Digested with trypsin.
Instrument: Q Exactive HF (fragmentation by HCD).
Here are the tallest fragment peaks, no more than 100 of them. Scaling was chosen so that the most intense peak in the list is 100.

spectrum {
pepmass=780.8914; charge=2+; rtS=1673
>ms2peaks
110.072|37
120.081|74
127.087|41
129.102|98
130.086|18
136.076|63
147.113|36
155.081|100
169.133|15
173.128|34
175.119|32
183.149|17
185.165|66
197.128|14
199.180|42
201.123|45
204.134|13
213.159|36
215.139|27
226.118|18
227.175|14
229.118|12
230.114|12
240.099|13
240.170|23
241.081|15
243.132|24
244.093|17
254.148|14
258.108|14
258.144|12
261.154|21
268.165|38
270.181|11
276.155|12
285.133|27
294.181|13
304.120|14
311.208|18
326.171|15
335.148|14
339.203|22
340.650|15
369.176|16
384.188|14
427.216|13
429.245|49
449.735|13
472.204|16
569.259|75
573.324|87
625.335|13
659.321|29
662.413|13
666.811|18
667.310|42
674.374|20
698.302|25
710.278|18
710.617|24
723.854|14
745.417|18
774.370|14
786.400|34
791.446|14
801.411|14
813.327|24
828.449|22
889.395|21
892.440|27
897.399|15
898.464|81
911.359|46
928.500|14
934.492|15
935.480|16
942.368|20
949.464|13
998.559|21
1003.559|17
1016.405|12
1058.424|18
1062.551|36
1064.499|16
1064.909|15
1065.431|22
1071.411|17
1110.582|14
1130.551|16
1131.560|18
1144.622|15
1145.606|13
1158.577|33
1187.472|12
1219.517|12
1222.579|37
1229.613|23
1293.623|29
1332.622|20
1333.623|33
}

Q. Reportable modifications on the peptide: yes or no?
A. Yes; carbamidomethylation on C5 and oxidation on M8.

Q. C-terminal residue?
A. K = lysine.

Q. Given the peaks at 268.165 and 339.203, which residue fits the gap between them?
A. The difference is 71.038, which corresponds to alanine (A), residue mass 71.037.

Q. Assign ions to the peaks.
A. 127.087 = a2 | 129.102 = y1-H2O | 130.086 = y1-NH3 | 147.113 = y1 | 155.081 = b2 | 240.170 = a3 | 258.144 = y2-H2O | 268.165 = b3 | 276.155 = y2 | 311.208 = a4 | 339.203 = b4 | 427.216 = int PSLE | 573.324 = y5 | 674.374 = y6 | 745.417 = y7 | 828.449 = y8-CH4SO | 892.440 = y8 | 1062.551 = y10 | 1158.577 = y11-CH4SO | 1222.579 = y11 | 1229.613 = y12-CH4SO | 1293.623 = y12

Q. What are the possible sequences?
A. GPIAC[Carbamidomethyl]GIM[Oxidation]ATPSLEK
Confidence in the match: 99%